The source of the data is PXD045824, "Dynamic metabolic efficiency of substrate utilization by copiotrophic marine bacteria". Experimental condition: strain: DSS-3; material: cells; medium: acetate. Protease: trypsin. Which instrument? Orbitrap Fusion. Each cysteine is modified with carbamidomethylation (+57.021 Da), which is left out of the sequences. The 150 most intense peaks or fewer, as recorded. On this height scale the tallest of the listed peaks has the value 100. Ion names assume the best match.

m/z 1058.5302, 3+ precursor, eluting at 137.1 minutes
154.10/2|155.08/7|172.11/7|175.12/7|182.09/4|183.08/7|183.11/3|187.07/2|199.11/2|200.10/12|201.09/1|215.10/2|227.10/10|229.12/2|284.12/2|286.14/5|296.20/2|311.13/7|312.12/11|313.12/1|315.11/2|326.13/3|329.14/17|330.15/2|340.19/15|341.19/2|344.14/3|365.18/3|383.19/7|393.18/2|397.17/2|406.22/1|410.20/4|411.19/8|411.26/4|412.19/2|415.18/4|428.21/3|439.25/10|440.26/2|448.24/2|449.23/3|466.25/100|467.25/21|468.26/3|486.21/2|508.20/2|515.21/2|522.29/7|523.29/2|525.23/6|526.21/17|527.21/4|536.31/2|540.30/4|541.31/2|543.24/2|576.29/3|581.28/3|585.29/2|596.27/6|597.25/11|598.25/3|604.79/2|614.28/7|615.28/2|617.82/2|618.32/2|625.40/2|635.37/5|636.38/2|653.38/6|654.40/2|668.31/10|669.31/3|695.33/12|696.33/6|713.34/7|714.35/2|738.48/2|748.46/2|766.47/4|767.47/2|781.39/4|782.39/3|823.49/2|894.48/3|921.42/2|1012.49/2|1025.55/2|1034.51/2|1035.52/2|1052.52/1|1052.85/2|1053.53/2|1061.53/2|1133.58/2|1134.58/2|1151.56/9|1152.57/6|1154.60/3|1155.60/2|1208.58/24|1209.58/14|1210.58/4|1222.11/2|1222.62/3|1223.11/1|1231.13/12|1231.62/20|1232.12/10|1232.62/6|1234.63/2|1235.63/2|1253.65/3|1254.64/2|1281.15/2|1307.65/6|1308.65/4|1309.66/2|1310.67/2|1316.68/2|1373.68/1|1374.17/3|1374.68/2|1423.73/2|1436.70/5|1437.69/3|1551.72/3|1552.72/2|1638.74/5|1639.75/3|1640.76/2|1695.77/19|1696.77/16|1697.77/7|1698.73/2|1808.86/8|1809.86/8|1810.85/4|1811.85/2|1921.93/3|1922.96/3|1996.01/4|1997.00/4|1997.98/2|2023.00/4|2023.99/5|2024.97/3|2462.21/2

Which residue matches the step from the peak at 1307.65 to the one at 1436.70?
Measured gap 129.05 versus residue mass 129.04: a match to glutamate (E).

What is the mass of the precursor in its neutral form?
A neutral mass of 3172.569 Da follows from (m/z − 1.00728) × 3.

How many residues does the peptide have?
Residues: 30.

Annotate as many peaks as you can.
175.12	y1
466.25	y4
581.28	y5
668.31	y6
781.39	y7
894.48	y8
1151.56	y10
576.29	y10 2+
1208.58	y11
604.79	y11 2+
1307.65	y12
1436.70	y13
1551.72	y14
1638.74	y15
1695.77	y16
1808.86	y17
1921.93	y18
1061.53	y20 2+
1231.13	y23 2+
1373.68	y26 2+
200.10	b2
329.14	b3
428.21	b4
543.24	b5
614.28	b6
713.34	b7
1052.52	b10
448.24	y4-H2O
449.23	y4-NH3
1222.11	y23-H2O 2+
1222.62	y23-NH3 2+
182.09	b2-H2O
183.08	b2-NH3
311.13	b3-H2O
312.12	b3-NH3
410.20	b4-H2O
411.19	b4-NH3
525.23	b5-H2O
526.21	b5-NH3
596.27	b6-H2O
597.25	b6-NH3
695.33	b7-H2O
921.42	b9-H2O
1034.51	b10-H2O
1133.58	b11-H2O
1234.63	b12-H2O
172.11	a2
155.08	int. GP
187.07	int. DA
199.11	int. PE-CO
201.09	int. AE
215.10	int. VD
227.10	int. PE
229.12	int. EV
286.14	int. VDA
315.11	int. GPC
326.13	int. EVD-H2O
340.19	int. PEL
344.14	int. EVD
383.19	int. DAVP
415.18	int. AEVD
439.25	int. VPEL
540.30	int. PELVT
653.38	int. PELVTL
313.12	b3-NH3 M+1
330.15	b3 M+1
341.19	int. PEL M+1
412.19	b4-NH3 M+1
440.26	int. VPEL M+1
467.25	y4 M+1
468.26	y4 M+2
541.31	int. PELVT M+1
598.25	b6-NH3 M+1
615.28	b6 M+1
669.31	y6 M+1
696.33	b7-H2O M+1
714.35	b7 M+1
782.39	y7 M+1
1035.52	b10-H2O M+1
1053.53	b10 M+1
1134.58	b11-H2O M+1
1152.57	y10 M+1
1209.58	y11 M+1
1210.58	y11 M+2
1231.62	y23 2+ M+1
1232.12	y23 2+ M+2
1232.62	y23 2+ M+3
1235.63	b12-H2O M+1
1308.65	y12 M+1
1309.66	y12 M+2
1310.67	y12 M+3
1552.72	y14 M+1
1639.75	y15 M+1
1640.76	y15 M+2
1696.77	y16 M+1
1697.77	y16 M+2
1809.86	y17 M+1

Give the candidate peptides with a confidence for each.
QAEVDAVPELVTLLGSDEVGPCLISDPGHR
Posterior probability: 99%

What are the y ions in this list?
y1, y4, y5, y6, y7, y8, y10, y11, y12, y13, y14, y15, y16, y17, y18, y20, y23 and y26.